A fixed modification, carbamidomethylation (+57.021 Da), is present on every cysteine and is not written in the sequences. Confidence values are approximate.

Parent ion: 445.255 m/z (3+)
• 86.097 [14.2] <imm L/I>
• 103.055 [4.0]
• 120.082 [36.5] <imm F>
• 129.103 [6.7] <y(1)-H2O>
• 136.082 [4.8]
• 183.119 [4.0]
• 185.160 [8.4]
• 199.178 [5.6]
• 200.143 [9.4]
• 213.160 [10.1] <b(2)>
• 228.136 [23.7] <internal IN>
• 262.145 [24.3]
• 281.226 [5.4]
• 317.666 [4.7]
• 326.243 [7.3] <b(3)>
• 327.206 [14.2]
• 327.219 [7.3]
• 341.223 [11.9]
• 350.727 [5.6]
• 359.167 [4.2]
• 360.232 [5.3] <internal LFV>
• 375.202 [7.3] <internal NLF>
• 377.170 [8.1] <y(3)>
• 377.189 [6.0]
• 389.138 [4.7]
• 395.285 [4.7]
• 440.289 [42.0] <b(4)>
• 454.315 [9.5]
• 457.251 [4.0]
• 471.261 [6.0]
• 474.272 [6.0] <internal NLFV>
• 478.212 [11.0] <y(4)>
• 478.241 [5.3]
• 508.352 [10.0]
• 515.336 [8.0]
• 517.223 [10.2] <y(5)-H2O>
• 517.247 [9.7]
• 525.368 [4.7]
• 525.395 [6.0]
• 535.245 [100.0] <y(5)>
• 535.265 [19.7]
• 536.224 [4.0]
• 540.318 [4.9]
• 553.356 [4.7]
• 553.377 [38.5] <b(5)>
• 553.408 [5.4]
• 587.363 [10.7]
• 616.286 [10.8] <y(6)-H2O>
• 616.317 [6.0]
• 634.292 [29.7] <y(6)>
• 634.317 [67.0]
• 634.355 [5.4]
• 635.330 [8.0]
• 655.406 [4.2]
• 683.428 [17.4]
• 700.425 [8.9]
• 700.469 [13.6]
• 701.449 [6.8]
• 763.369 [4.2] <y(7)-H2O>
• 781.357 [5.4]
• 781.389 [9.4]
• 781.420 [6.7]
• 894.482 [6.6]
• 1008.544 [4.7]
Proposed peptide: VLINLFVGTDDK
Est. probability: 99%
Modifications: none
Monoisotopic mass: 1332.7289 Da
Cleavages seen: 8 of 11
Protein: Neprilysin (MME, P08473)
Protein positions: 199-210
Precursor neutral mass: 1332.743 Da
Order not fixed by the main ion series: V1-L2, D10-K12

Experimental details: The analysed material came from Homo sapiens. The digest was prepared with trypsin. These spectra were measured on TripleTOF 5600.